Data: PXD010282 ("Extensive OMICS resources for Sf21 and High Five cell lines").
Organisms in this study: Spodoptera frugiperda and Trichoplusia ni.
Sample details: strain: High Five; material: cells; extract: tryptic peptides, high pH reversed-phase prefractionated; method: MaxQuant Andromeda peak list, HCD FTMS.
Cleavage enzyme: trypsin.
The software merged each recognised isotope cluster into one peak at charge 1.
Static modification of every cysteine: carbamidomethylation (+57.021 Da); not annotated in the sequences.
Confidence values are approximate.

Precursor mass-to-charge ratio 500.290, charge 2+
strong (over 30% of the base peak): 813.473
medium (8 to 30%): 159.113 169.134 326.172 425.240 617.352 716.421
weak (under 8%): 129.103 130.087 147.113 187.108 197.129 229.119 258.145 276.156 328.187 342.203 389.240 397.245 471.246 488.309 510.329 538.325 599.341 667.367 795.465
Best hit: SVPVEVIEK
P(correct): 99%
Source protein: Extended synaptotagmin-2-A isoform X1 (LOC113492714, A0A7E5VCV0); Species: Trichoplusia ni; Stretches of unproven order: S1-V2
Labelled peaks:
* 129.103 = y1-18
* 130.087 = y1-17
* 147.113 = y1
* 159.113 = a2
* 169.134 = VP-28 internal
* 187.108 = b2
* 197.129 = VP internal
* 229.119 = VE internal
* 258.145 = y2-18
* 276.156 = y2
* 326.172 = PVE internal
* 328.187 = VEV internal
* 342.203 = EVI internal
* 389.240 = y3
* 425.240 = VPVE internal
* 471.246 = EVIE internal
* 488.309 = y4
* 538.325 = PVEVI internal
* 599.341 = y5-18
* 617.352 = y5
* 667.367 = PVEVIE internal
* 716.421 = y6
* 795.465 = y7-18
* 813.473 = y7